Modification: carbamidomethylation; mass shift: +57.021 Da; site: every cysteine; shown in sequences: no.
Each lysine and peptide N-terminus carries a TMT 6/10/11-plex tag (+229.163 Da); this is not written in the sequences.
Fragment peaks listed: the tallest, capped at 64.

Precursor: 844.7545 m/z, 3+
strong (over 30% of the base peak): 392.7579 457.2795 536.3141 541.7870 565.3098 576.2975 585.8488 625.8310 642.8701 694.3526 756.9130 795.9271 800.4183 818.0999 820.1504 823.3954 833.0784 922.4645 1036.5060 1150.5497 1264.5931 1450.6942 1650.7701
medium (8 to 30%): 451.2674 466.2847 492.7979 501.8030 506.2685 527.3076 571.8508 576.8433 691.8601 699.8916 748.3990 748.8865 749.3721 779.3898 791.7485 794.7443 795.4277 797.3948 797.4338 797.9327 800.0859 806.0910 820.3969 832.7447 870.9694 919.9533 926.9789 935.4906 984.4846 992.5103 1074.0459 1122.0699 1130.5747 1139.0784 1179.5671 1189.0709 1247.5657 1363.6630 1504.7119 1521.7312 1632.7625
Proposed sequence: KNT(ph)EASVNNNVEENYLR
How sure: 99%
Molecular formula: C98[13C]8H173N28[15N]2O39P; Precursor mass error: -0.2 ppm; Explained intensity: 65%; Backbone bonds with an ion: 13 of 16; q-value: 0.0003; Measured neutral mass: 2531.242 Da
Identified fragments: 451.2674 is y3, 565.3098 is y4, 694.3526 is y5, 823.3954 is y6, 922.4645 is y7, 1036.5060 is y8, 1150.5497 is y9, 1264.5931 is y10, 1363.6630 is y11, 1450.6942 is y12, 1521.7312 is y13, 1650.7701 is y14, 506.2685 is b4^2+, 541.7870 is b5^2+, 691.8601 is b8^2+, 748.8865 is b9^2+, 919.9533 is b12^2+, 984.4846 is b13^2+, 1179.5671 is b16^2+, 1247.5657 is y10-17, 1504.7119 is y13-17, 1632.7625 is y14-18, 392.7579 is b3-98^2+, 457.2795 is b4-98^2+, 492.7979 is b5-98^2+, 536.3141 is b6-98^2+, 576.2975 is b6-18^2+, 585.8488 is b7-98^2+, 625.8310 is b7-18^2+, 642.8701 is b8-98^2+, 699.8916 is b9-98^2+, 756.9130 is b10-98^2+, 797.3948 is b10-17^2+, 870.9694 is b12-98^2+, 935.4906 is b13-98^2+, 992.5103 is b14-98^2+, 1074.0459 is b15-98^2+

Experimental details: Derived from Plasmodium falciparum 3D7. Sample conditions: strain: 3D7 DiCre PP7-HA:loxP; material: schizonts (saponin-lysed parasite pellet); medium: RPMI 1640 with Albumax II in human erythrocytes; extract: SMOAC phosphopeptide enrichment, basic reversed-phase fractionation; tmt channels: vehicle (DMSO) vs rapamycin-induced PP7 disruption, 5 each; fraction: fraction 4. Cleavage enzyme: trypsin. Mass spectrometer Orbitrap Eclipse, fragmentation CID.